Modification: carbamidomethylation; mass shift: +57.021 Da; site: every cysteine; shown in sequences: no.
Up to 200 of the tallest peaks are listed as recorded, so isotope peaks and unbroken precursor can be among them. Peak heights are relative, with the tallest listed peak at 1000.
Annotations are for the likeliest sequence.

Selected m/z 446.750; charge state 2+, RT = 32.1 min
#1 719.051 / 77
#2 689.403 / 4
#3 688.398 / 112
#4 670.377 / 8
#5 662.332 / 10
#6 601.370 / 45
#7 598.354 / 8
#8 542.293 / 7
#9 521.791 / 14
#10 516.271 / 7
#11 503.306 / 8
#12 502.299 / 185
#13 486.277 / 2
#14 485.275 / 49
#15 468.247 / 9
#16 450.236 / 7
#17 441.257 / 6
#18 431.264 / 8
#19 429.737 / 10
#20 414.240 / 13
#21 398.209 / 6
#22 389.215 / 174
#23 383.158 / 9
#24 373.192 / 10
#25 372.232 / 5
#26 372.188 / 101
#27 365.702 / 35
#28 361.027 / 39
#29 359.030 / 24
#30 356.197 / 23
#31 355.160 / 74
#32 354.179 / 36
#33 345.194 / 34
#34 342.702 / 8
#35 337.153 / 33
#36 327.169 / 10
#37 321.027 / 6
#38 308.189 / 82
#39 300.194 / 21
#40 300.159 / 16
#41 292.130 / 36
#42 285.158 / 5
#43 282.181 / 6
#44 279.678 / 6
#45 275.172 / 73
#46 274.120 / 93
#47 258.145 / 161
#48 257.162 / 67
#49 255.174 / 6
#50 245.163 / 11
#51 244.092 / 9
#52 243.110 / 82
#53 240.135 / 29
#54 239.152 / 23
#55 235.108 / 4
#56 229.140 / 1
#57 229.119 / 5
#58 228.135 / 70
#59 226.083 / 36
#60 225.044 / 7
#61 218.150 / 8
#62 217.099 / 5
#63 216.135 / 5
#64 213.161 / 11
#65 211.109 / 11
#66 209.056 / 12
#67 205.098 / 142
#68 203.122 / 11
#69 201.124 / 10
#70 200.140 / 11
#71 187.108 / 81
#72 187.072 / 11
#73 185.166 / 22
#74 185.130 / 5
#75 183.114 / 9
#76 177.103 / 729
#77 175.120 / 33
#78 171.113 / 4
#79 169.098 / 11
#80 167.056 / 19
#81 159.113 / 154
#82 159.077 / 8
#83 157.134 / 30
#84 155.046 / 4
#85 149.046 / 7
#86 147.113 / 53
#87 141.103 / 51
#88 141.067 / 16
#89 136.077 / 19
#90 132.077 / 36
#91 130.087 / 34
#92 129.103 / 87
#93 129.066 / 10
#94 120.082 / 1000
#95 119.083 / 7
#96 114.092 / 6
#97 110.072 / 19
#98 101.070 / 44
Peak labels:
- immonium Q, 101.070
- immonium F, 120.082
- y1-H2O, 129.103
- y1-NH3, 130.087
- y1, 147.113
- SV-CO internal, 159.113
- SV-H2O internal, 169.098
- a2, 177.103
- VI-CO internal, 185.166
- SV internal, 187.108
- IN-CO internal, 200.140
- b2, 205.098
- VI internal, 213.161
- FS-H2O internal, 217.099
- IN internal, 228.135
- IN internal iso1, 229.140
- FS internal, 235.108
- NQ internal, 243.110
- y2-H2O, 257.162
- y2-NH3, 258.145
- b3-H2O, 274.120
- y2, 275.172
- SVI-H2O internal, 282.181
- b3, 292.130
- SVI internal, 300.194
- INQ internal, 356.197
- y3-NH3, 372.188
- y3-NH3 iso1, 373.192
- y3, 389.215
- y4-NH3, 485.275
- y4-NH3 iso1, 486.277
- y4, 502.299
- y4 iso1, 503.306
- y5, 601.370
- y6, 688.398
- y6 iso1, 689.403
Possible sequences:
1. GFSVINQK (99%)
Formula: C40H65N11O12; Bond coverage: 6 of 7; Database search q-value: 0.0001

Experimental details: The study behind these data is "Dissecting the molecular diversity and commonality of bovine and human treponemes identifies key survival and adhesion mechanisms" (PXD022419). Recorded for this sample: material: cell pellet. Digestion: trypsin. Which instrument? Q Exactive.